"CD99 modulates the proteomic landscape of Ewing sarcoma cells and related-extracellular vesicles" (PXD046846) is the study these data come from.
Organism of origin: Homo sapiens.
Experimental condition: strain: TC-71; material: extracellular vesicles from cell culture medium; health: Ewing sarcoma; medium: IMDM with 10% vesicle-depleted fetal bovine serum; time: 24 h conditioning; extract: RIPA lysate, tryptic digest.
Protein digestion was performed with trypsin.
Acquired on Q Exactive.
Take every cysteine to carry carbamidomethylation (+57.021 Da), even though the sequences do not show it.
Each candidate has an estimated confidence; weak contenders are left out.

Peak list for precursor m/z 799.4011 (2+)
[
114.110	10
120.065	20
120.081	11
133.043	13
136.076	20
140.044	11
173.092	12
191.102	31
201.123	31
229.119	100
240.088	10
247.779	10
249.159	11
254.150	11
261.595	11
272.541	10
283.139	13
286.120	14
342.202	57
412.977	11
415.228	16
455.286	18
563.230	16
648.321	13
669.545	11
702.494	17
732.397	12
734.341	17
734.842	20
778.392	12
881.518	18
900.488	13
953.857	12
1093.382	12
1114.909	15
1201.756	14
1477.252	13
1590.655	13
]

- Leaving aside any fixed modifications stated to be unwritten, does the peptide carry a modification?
  No, none to report.

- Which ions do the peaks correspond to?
  * 120.065 = y1 +T
* 191.102 = y2 +A
* 229.119 = b2 +VE
* 342.202 = b3 +L
* 455.286 = b4 +L
* 732.397 = b6 +YN
* 900.488 = b8 +PA
* 173.092 = y2-H2O
* 201.123 = a2
* 283.139 = internal-NPA
* 563.230 = internal-PAFCS
* 120.081 = F immonium
* 133.043 = C(cam) immonium
* 136.076 = Y immonium

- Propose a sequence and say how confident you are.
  {"VELLYNPAFCSLAT": 0.99}

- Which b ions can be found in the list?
  b2, b3, b4, b6 and b8.

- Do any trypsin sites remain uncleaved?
  No missed sites.

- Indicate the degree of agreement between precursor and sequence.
  The deviation from the calculated m/z of 799.4002 is +1.2 ppm.

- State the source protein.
  Complement C3 (C3, Q2UVX4, Bos taurus), residues 863 to 876.